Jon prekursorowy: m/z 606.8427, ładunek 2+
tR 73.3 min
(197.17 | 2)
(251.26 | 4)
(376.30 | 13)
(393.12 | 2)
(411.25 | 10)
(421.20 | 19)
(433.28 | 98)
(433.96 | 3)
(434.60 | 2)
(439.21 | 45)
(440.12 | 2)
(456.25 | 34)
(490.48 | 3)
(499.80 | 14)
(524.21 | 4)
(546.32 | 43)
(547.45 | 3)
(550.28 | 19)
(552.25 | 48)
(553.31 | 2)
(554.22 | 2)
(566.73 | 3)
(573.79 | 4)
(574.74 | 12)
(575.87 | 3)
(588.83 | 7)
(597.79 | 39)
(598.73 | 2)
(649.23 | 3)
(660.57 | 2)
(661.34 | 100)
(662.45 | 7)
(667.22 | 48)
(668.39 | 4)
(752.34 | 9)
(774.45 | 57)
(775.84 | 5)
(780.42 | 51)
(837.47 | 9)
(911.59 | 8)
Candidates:
1) (ac)-ATSHLDIGK(tmt) | confident, 99%
Modified residues: acetylation on the N-terminus and a TMT 6/10/11-plex tag on K9; Matched intensity: 93%; Backbone bonds with an ion: 8 of 8; Organism: Paratrimastix pyriformis; Observed mass: 1211.671 Da
Assigned peaks: 661.34 is y4+ | 433.28 is y2+ | 774.45 is y5+ | 780.42 is b7+ | 552.25 is b5+ | 667.22 is b6+ | 439.21 is b4+ | 546.32 is y3+ | 597.79 is precursor-H2O++ | 456.25 is y6++ | 421.20 is b4-H2O+ | 550.28 is y8++ | 499.80 is y7++ | 376.30 is y1+ | 411.25 is a4+ | 837.47 is b8+ | 752.34 is a7+ | 911.59 is y6+ | 662.45 is y4+ M+1 | 668.39 is b6+ M+1 | 524.21 is a5+ | 547.45 is y3+ M+1 | 649.23 is b6-H2O+ | 553.31 is b5+ M+1 | 440.12 is b4+ M+1 | 197.17 is b2-H2O+

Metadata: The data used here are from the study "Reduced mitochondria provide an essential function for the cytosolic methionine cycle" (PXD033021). The sample was obtained from Paratrimastix pyriformis. Sample details: material: cells; tmt channels: differential centrifugation subcellular fractions (LOPIT). The proteins were cleaved with trypsin. Instrument = Orbitrap Fusion; fragmentation = CID. The fragment scans are low resolution (about ±0.5 m/z).